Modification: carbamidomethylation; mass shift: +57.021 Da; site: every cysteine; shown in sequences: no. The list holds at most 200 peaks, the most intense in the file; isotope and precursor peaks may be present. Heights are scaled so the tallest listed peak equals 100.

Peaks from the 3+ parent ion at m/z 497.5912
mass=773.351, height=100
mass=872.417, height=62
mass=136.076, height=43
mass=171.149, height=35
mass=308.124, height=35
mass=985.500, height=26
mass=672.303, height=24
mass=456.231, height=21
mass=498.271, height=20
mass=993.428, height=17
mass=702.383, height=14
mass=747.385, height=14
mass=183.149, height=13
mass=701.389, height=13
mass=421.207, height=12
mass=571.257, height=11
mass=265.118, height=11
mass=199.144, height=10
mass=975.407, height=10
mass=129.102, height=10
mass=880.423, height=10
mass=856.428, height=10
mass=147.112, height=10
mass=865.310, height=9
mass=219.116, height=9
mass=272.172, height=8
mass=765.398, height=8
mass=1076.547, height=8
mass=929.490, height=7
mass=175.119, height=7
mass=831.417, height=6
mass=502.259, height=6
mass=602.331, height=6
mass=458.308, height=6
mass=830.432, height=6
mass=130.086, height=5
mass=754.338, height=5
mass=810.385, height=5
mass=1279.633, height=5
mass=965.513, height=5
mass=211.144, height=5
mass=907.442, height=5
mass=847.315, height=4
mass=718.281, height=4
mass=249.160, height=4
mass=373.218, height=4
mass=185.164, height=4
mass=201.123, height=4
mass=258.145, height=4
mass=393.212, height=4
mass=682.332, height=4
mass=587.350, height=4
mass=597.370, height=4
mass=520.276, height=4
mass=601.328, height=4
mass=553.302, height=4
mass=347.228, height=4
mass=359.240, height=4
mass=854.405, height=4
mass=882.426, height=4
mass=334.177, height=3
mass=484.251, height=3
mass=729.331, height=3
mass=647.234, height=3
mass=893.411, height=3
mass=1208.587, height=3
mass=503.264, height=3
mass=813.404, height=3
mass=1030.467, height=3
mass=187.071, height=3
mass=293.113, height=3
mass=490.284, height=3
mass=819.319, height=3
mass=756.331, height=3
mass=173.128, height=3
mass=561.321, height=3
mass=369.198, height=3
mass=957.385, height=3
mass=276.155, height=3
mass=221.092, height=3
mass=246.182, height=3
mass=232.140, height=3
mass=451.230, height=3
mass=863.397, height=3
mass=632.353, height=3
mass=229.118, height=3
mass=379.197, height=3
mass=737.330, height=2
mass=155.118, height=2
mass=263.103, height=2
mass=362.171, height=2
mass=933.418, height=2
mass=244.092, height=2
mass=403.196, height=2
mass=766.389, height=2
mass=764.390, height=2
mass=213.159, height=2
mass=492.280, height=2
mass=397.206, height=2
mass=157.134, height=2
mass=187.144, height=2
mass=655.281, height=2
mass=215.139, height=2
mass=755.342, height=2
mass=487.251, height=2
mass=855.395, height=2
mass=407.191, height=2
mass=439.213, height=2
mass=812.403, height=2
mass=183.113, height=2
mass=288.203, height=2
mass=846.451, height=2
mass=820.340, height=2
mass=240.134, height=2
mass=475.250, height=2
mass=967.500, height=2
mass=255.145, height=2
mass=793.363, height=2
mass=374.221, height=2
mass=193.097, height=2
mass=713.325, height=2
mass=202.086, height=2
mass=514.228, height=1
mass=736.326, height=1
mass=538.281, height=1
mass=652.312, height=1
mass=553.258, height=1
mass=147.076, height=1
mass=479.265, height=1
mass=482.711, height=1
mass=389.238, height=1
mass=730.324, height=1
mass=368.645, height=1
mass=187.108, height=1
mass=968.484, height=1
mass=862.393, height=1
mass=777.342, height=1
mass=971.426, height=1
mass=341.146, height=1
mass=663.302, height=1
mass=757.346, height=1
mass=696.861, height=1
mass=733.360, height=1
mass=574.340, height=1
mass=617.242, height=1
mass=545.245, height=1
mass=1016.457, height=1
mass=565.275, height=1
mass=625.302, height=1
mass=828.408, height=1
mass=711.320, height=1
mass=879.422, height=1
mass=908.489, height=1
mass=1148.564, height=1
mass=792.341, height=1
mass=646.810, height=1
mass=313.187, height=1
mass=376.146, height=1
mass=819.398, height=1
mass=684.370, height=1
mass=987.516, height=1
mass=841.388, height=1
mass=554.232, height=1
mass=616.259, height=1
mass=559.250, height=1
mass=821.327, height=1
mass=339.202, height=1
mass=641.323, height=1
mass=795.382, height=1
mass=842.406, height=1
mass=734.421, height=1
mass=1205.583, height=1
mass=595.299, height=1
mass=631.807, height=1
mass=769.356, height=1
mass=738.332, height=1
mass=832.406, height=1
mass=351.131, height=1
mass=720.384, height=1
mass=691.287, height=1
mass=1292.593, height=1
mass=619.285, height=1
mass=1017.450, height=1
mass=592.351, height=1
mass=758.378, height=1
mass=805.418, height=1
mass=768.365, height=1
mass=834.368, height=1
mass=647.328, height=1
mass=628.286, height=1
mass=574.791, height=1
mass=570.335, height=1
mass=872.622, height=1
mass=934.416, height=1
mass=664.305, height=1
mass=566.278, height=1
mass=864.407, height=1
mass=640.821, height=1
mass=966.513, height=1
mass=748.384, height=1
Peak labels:
- 773.351: y7
- 872.417: y8
- 136.076: immonium Y
- 171.149: a2
- 308.124: int SGY
- 985.500: y9
- 672.303: y6
- 456.231: y4
- 421.207: int SGYL
- 571.257: y5
- 199.144: b2
- 175.119: y1
- 185.164: int LV-CO
- 201.123: int VT
- 601.328: b6-H2O
- 854.405: y8-H2O
- 334.177: int GYL
- 484.251: y9-H2O++
- 756.331: y7-NH3
- 173.128: int VT-CO
- 369.198: y3
- 221.092: int GY
- 232.140: y2
- 213.159: int LV
- 655.281: y6-NH3
- 855.395: y8-NH3
- 407.191: int VSGY
- 183.113: int VT-H2O
- 967.500: y9-H2O
- 193.097: int GY-CO
- 187.108: int VS
- 968.484: y9-NH3
- 1148.564: y10
- 646.810: y12++
- 554.232: y5-NH3
- 1205.583: y11
- 574.791: y10++
Potential peptides:
- VVSGYLVTTDSHGR - 0.99
PTMs: none | Calculated monoisotopic mass: 1489.7525 Da | Precursor error: -0.5 ppm | Matched intensity: 47% | Bond coverage: 12 of 13 | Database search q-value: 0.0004 | Neutral mass: 1489.752 Da

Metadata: The sample: organism: Cuerna striata; material: spermatostyles (pooled from several males); extract: SDS-PAGE gel slice, in-gel tryptic digest; fraction: gel slice 4. Digestion was done with trypsin. The data come from Orbitrap Fusion Lumos.